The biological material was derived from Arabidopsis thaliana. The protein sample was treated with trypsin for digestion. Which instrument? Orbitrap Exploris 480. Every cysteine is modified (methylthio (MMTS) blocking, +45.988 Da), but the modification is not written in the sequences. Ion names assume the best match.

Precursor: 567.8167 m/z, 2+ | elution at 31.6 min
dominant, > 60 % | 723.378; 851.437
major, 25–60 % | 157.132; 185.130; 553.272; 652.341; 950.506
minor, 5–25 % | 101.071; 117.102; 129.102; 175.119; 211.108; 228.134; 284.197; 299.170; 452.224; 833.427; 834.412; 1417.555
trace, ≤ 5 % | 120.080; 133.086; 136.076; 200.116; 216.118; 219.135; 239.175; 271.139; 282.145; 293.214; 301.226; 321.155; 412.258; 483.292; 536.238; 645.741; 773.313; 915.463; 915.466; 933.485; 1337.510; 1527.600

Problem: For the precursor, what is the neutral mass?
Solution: 1133.619 Da, the result of (m/z minus 1.00728) times 2.

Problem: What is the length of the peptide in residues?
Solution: 10 residues in total.

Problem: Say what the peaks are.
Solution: {"y1": 175.119, "y3": 452.224, "y4": 553.272, "y5": 652.341, "y6": 723.378, "y7": 851.437, "y8": 950.506, "b2": 185.130, "b3": 284.197, "b4": 412.258, "b5": 483.292, "y2-NH3": 321.155, "y7-H2O": 833.427, "y7-NH3": 834.412, "y8-NH3": 933.485, "a2": 157.132, "internal-VQ": 228.134, "internal-VQA": 299.170, "imm(Q)": 101.071, "imm(Y)": 136.076}

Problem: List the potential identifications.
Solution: {"AIVQAVTNYR": "almost certain"}